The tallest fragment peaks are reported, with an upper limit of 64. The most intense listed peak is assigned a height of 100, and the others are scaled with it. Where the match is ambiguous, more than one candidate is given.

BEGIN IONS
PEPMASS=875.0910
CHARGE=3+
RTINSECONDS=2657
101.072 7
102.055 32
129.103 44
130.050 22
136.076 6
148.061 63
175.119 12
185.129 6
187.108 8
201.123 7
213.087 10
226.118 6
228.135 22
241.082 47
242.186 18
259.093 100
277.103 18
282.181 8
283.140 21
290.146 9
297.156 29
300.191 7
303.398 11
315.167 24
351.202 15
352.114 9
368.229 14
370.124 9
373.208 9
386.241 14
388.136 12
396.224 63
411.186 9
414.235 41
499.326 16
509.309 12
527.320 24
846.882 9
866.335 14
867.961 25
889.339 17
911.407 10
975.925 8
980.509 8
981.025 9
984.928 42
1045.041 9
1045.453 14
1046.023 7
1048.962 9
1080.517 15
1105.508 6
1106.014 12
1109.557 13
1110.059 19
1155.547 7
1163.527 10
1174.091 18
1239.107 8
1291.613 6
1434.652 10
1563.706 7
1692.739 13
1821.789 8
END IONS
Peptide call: GGLSVIKPPTDEQQQRPQEEEEE [very high]
Modified residues: none | Monoisotopic mass: 2622.2409 Da | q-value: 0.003 | Peptide ends: one end was not made by the enzyme | Order not shown by the fragments: G1-L3, P8-Q15, P17-Q18
Identified fragments: immonium Q 101.072 | immonium E 102.055 | y1-H2O 130.050 | y1 148.061 | int SV 187.108 | int LS 201.123 | int PQ 226.118 | b3 228.135 | int IK 242.186 | y2-H2O 259.093 | y2 277.103 | int LSV-H2O 282.181 | b4-H2O 297.156 | int LSV 300.191 | b4 315.167 | b8-NH3++ 368.229 | a5 386.241 | y3-H2O 388.136 | b5-H2O 396.224 | int PPTD 411.186 | b5 414.235 | a6 499.326 | b6-H2O 509.309 | b6 527.320 | b16++ 867.961 | y7 889.339 | y16-H2O++ 975.925 | b18++ 980.509 | y16++ 984.928 | b19++ 1045.041 | y8 1045.453 | y17++ 1048.962 | y18++ 1105.508 | y18++ isotope 1106.014 | b20++ 1109.557 | b20++ isotope 1110.059 | b21++ 1174.091

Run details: The proteins underwent trypsin digestion. Frag. method: HCD.